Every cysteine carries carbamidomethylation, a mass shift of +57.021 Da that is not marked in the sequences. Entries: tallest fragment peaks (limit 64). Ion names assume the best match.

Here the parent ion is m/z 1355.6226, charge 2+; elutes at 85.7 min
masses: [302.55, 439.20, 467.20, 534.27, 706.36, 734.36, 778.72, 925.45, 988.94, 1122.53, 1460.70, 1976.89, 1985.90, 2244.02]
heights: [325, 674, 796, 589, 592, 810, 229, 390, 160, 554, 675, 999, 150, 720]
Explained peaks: 1976.89 (y17) | 734.36 (b8) | 467.20 (b5) | 1460.70 (y12) | 439.20 (a5) | 706.36 (a8) | 534.27 (y4) | 1122.53 (y20²⁺) | 925.45 (y7) | 988.94 (y17²⁺)
Peptide call: ANSGHPGLPMGCAPMGHILYDEVMR, probability 60%

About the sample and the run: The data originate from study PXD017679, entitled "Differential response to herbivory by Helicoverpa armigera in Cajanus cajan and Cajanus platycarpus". Species of origin: Cajanus cajan. Sample details: material: leaf. Proteins were cut into peptides with trypsin. Instrument = Q Exactive HF.